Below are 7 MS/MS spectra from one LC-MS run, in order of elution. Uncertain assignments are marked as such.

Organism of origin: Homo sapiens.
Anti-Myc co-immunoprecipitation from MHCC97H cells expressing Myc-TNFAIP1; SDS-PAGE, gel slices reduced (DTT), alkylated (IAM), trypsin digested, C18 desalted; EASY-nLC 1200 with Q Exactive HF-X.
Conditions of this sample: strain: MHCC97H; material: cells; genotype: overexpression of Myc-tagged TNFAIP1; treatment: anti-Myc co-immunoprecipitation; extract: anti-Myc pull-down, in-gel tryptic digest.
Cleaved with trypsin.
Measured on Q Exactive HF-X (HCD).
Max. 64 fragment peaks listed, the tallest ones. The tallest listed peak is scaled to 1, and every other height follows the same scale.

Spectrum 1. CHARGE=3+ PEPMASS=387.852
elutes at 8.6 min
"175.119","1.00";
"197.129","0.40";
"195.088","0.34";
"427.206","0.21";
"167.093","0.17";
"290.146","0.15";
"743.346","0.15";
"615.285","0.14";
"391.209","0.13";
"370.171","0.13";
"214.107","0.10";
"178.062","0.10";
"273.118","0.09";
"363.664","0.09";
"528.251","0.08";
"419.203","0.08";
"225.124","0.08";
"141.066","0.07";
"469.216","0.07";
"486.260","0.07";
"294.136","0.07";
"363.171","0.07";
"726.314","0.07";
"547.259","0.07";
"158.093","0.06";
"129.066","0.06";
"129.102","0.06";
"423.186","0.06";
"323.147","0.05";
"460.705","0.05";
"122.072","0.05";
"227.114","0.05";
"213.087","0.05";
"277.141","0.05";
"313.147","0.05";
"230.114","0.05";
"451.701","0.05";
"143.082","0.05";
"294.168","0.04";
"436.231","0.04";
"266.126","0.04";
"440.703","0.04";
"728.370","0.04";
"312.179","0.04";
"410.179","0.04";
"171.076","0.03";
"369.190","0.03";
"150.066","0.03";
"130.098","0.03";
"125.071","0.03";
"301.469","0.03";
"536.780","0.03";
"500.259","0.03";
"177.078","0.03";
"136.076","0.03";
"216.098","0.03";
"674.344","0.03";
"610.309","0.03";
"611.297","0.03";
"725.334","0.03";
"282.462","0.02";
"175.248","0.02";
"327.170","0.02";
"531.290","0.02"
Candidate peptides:
1. [-17.0265]-QLGHQSTHRD, near certain, 99%
Mods: cyclisation to pyroglutamate on the N-terminus
Calculated monoisotopic mass: 1160.5323 Da
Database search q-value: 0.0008
Source protein: BTB/POZ domain-containing adapter for CUL3-mediated RhoA degradation protein 2 (TNFAIP1, Q13829)
Matched peaks:
197.13 → a2
427.21 → y3
290.15 → y2
743.35 → y6
615.29 → y5
391.21 → a4
214.11 → y3++
273.12 → y2-NH3
363.66 → y6-NH3++
528.25 → y4
419.20 → b4
225.12 → b2
469.22 → y8++
363.17 → y6-H2O++
726.31 → y6-NH3
547.26 → b5
323.15 → GHQ internal
460.71 → y8-NH3++
313.15 → y8+++
436.23 → LGHQ internal
440.70 → y7++
410.18 → y3-NH3
725.33 → y6-H2O

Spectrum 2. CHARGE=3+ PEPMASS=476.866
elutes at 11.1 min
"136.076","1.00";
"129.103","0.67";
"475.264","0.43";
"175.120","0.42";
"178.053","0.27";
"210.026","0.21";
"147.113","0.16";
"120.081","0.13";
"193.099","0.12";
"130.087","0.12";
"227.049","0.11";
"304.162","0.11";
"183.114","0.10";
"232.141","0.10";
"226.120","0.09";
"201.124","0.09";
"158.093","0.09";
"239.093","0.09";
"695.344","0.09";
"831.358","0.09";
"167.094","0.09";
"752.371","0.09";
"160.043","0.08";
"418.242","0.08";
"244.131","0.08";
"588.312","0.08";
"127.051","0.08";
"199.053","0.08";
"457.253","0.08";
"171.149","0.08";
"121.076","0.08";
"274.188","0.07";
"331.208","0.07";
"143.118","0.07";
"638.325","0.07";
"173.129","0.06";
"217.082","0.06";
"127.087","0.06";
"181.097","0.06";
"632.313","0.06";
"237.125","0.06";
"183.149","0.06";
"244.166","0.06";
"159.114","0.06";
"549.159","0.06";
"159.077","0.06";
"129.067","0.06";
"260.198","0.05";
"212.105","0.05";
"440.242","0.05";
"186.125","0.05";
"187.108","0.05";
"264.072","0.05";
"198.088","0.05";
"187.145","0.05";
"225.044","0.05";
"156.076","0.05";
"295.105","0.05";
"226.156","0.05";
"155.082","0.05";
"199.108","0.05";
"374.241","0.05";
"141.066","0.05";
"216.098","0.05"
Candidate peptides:
1. DGM[+15.9949]DNQGGYGSVGR, near certain, 99%
Mods: oxidation on M3
Calculated monoisotopic mass: 1427.5736 Da
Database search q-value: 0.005
Source protein: Heterogeneous nuclear ribonucleoprotein H3 (HNRNPH3, P31942)
Matched peaks:
136.08 → immonium Y
475.26 → y5
175.12 → y1
232.14 → y2
226.12 → GSV-H2O internal
158.09 → y1-NH3
695.34 → y7
752.37 → y8
418.24 → y4
244.13 → GSV internal
457.25 → y5-H2O
331.21 → y3
638.33 → y6
549.16 → b5

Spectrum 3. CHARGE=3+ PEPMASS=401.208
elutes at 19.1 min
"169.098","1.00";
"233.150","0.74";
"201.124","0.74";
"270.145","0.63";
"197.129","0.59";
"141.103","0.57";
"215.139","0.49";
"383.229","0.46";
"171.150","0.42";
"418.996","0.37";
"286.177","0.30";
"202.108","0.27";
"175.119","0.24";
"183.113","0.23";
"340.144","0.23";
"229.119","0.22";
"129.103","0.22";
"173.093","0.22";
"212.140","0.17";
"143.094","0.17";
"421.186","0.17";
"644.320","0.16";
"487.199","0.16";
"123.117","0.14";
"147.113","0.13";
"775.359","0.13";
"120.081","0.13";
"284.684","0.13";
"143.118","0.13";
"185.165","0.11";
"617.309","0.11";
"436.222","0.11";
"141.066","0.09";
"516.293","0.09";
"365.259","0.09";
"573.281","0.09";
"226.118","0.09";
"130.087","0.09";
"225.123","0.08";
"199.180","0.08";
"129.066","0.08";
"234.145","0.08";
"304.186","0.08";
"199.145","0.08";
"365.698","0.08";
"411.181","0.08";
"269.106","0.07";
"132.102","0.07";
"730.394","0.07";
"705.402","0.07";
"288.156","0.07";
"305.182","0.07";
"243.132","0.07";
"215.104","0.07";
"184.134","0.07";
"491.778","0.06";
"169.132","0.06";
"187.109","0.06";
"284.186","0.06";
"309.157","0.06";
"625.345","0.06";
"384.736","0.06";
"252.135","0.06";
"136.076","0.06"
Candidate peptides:
1. VVDLMAHMASK, very likely, 90%
Mods: none
Calculated monoisotopic mass: 1200.5995 Da
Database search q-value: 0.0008
Source protein: Glyceraldehyde-3-phosphate dehydrogenase (GAPDH, P04406)
Matched peaks:
171.15 → a2
286.18 → a3
129.10 → y1-H2O
644.32 → y6
147.11 → y1
775.36 → y7
436.22 → y4
573.28 → y5
130.09 → y1-NH3
234.15 → y2
199.15 → b2
288.16 → y3-NH3
305.18 → y3

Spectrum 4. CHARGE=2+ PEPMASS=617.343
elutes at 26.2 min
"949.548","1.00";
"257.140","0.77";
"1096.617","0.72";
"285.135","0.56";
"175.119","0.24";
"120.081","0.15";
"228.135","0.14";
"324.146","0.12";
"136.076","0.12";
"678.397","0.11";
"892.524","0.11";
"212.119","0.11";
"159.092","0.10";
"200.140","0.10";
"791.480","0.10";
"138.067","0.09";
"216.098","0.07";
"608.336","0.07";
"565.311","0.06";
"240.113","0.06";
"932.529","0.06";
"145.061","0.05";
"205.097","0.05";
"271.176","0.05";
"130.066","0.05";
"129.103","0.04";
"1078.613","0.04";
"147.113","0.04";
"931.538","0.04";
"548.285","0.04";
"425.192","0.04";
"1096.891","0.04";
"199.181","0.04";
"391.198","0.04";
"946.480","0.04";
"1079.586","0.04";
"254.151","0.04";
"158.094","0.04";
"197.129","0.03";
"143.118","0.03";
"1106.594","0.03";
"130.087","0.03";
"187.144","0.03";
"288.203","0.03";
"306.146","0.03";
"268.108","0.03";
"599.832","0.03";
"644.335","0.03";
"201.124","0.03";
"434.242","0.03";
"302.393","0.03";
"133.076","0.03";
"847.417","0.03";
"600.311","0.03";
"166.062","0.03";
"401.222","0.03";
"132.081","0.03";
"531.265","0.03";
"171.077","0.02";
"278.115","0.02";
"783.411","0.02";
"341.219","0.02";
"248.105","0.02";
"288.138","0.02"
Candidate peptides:
1. HFGTILNYLR, near certain, 99%
Mods: none
Calculated monoisotopic mass: 1232.6666 Da
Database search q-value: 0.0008
Matched peaks:
949.55 → y8
257.14 → a2
1096.62 → y9
285.14 → b2
175.12 → y1
120.08 → immonium F
228.14 → LN internal
324.15 → b3-H2O
136.08 → immonium Y
678.40 → y5
892.52 → y7
200.14 → LN-CO internal
791.48 → y6
608.34 → parent-H2O++
565.31 → y4
932.53 → y8-NH3
205.10 → FG internal
271.18 → y2-NH3
1078.61 → y9-H2O
931.54 → y8-H2O
548.29 → y4-NH3
425.19 → b4-H2O
391.20 → LNY internal
946.48 → b8
1079.59 → y9-NH3
158.09 → y1-NH3
288.20 → y2
306.15 → FGT internal
434.24 → y3-NH3
278.12 → NY internal
783.41 → b7
341.22 → ILN internal

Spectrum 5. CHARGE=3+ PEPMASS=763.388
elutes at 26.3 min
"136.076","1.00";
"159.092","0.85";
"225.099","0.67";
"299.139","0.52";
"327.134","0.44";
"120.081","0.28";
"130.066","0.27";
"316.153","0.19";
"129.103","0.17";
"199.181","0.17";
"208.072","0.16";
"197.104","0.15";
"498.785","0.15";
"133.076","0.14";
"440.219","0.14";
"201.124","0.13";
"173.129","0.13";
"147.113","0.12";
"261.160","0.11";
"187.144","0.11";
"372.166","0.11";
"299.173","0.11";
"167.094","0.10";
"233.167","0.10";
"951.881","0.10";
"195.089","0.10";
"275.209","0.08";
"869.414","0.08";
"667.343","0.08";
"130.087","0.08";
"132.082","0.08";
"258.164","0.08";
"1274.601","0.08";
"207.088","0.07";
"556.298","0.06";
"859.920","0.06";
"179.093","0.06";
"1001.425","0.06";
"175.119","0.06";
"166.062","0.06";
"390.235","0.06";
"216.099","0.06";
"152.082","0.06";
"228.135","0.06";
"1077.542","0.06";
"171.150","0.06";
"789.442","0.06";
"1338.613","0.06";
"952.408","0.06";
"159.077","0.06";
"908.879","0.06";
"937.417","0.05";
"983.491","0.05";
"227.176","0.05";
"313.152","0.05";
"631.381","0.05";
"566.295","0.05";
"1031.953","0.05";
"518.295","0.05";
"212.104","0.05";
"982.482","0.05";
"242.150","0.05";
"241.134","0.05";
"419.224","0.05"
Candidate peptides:
1. YYLIQGLVNM[+15.9949]C[+57.0215]QSALQDKK, near certain, 99%
Mods: oxidation on M10 and carbamidomethylation on C11
Calculated monoisotopic mass: 2287.1341 Da
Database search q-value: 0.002
Source protein: BTB/POZ domain-containing adapter for CUL3-mediated RhoA degradation protein 2 (TNFAIP1, Q13829)
Matched peaks:
136.08 → immonium Y
299.14 → a2
327.13 → b2
129.10 → y1-H2O
440.22 → b3
147.11 → y1
299.17 → IQG internal
275.21 → y2
130.09 → y1-NH3
859.92 → y15-NH3++
390.24 → y3
1077.54 → y9
789.44 → y7
1338.61 → y11
631.38 → y5
518.30 → y4

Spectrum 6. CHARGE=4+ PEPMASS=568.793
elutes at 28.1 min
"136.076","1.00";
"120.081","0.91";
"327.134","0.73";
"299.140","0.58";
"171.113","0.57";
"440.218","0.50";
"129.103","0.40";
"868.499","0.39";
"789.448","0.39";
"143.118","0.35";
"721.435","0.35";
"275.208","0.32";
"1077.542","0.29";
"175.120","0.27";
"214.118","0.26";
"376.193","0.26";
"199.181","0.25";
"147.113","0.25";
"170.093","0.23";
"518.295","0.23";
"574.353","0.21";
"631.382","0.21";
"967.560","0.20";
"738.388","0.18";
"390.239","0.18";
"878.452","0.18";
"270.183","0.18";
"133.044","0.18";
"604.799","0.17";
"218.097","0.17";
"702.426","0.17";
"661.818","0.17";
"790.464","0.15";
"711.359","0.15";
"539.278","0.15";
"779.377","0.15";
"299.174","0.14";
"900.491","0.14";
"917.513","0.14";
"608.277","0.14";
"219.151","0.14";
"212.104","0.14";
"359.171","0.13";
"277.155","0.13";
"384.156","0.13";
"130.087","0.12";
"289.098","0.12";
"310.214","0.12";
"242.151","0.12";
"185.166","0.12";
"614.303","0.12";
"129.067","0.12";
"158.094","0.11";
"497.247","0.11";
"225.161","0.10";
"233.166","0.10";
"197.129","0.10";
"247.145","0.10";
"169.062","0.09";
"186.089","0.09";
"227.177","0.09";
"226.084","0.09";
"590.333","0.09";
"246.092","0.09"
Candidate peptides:
1. YYLIQGLVNMC[+57.0215]QSALQDKK, near certain, 99%
Mods: carbamidomethylation on C11
Calculated monoisotopic mass: 2271.1392 Da
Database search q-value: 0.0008
Source protein: BTB/POZ domain-containing adapter for CUL3-mediated RhoA degradation protein 2 (TNFAIP1, Q13829)
Matched peaks:
136.08 → immonium Y
327.13 → b2
299.14 → a2
171.11 → GL internal
440.22 → b3
129.10 → y1-H2O
789.45 → y7
143.12 → GL-CO internal
275.21 → y2
1077.54 → y9
214.12 → VN internal
199.18 → LI-CO internal
147.11 → y1
518.30 → y4
631.38 → y5
738.39 → b6
390.24 → y3
270.18 → GLV internal
133.04 → immonium C(cam)
604.80 → y10++
218.10 → NM-CO internal
702.43 → y6
661.82 → y11++
711.36 → y12++
539.28 → y9++
299.17 → IQG internal
900.49 → y8-NH3
917.51 → y8
277.16 → YL internal
130.09 → y1-NH3
289.10 → C[+57.0215]Q internal
242.15 → IQ internal
158.09 → QG-CO internal
186.09 → QG internal
227.18 → LI internal
246.09 → NM internal

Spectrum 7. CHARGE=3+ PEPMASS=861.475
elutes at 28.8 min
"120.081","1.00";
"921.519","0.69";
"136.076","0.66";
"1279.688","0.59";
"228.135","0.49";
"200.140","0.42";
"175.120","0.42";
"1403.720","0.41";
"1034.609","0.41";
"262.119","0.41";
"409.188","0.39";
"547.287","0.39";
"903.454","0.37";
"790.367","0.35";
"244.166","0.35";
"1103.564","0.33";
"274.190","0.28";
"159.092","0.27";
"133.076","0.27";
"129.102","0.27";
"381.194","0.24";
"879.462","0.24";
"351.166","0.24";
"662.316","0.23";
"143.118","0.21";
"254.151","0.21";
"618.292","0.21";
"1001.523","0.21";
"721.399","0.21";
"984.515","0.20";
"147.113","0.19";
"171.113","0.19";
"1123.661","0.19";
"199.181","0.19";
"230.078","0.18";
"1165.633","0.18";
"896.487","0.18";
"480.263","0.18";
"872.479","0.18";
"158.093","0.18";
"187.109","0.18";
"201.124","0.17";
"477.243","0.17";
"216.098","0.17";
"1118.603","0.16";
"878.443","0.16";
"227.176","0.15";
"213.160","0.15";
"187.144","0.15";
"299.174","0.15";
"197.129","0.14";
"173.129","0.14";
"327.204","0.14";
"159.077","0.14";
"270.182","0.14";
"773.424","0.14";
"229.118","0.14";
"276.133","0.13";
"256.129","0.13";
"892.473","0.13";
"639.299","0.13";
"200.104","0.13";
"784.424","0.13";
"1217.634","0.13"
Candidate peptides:
1. INNVIDNLIVAPGTFEVQIEEVR, likely, 75%
2. something unlisted, long shot, 25%
Matched peaks:
120.08 → immonium F
228.14 → b2
200.14 → a2
175.12 → y1
1403.72 → y12
274.19 → y2
879.46 → b8-NH3
1001.52 → y8
984.52 → y8-NH3
896.49 → b8
872.48 → y7
158.09 → y1-NH3
327.20 → NVI internal
773.42 → y6
256.13 → PGT internal